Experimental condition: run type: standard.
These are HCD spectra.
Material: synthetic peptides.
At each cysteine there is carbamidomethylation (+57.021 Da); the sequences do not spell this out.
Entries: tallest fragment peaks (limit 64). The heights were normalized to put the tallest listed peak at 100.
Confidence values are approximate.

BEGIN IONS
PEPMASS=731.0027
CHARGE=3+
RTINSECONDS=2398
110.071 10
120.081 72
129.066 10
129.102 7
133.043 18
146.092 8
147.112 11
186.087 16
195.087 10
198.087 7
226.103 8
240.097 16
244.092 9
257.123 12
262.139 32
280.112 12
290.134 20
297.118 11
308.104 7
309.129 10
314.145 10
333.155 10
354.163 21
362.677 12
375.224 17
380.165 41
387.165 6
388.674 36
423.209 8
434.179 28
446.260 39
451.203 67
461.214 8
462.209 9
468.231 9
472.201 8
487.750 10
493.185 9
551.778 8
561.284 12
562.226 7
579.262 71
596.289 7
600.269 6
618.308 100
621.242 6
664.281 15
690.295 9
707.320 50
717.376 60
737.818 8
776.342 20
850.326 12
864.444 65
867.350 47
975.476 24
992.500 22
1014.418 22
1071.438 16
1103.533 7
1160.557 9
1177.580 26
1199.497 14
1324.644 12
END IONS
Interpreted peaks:
147.112 y(1) +K
262.139 y(2) +D
375.224 y(3) +L
446.260 y(4) +A
561.284 y(5) +D
618.308 y(6) +G
717.376 y(7) +V
864.444 y(8) +F
992.500 y(9) +Q
1177.580 y(11) +GQ
1324.644 y(12) +F
195.087 b(2) +HG
309.129 b(3) +N
380.165 b(4) +A
451.203 b(5) +A
226.103 b(5)++
579.262 b(6) +Q
290.134 b(6)++
707.320 b(7) +Q
354.163 b(7)++
867.350 b(8) +C
434.179 b(8)++
1014.418 b(9) +F
1071.438 b(10) +G
1199.497 b(11) +Q
664.281 b(12)++ +Q
737.818 b(13)++ +F
129.102 y(1)-H2O
975.476 y(9)-NH3
487.750 y(9)-H2O++
1103.533 y(10)-NH3
551.778 y(10)-H2O++
1160.557 y(11)-NH3
690.295 b(7)-NH3
850.326 b(8)-NH3
423.209 a(5)
186.087 int. NA
244.092 int. GDA
257.123 int. QQ
280.112 int. CF-CO
308.104 int. CF
314.145 int. GQQ
333.155 int. FGQ
461.214 int. FGQQ
493.185 int. QCFG
110.071 imm(H)
120.081 imm(F)
133.043 imm(C(cam))
ID: HGNAAQQCFGQQFVGDALDK
Probability: 99%
Runners-up: none
Modifications: only the fixed ones
Formula: C93H139N29O31S
Theoretical neutral mass: 2189.9913 Da
Precursor mass error: -2.3 ppm
Matched intensity: 86%
Stretches of unproven order: H1-G2